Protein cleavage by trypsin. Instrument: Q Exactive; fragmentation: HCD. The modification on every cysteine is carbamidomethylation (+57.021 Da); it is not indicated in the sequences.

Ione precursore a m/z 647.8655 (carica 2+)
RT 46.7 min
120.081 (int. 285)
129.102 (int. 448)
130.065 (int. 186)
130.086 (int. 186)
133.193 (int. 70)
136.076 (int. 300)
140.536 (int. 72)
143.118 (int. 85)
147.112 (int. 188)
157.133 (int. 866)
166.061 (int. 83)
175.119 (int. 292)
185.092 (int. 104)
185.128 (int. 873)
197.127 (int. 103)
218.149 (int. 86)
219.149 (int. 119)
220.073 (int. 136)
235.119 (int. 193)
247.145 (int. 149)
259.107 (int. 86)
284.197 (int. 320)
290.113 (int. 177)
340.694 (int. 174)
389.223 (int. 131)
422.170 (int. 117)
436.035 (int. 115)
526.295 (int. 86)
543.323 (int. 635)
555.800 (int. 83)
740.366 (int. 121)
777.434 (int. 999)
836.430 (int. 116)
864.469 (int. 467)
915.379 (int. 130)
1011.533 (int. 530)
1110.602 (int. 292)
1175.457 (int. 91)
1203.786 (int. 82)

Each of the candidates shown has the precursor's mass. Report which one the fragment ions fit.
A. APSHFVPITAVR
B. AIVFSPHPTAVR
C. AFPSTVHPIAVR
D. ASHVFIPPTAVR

B = AIVFSPHPTAVR.

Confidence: 99%
Fragment matches: 777.434 (y(7)), 185.128 (b(2)), 157.133 (a(2)), 543.323 (y(5)), 1011.533 (y(9)), 864.469 (y(8)), 284.197 (b(3)), 175.119 (y(1)), 1110.602 (y(10)), 120.081 (imm(F)), 235.119 (int(PH)), 340.694 (y(6)++), 247.145 (int(VF)), 389.223 (y(7)++), 219.149 (int(VF-CO)), 185.092 (int(SP)), 526.295 (y(5)-NH3), 555.800 (y(10)++)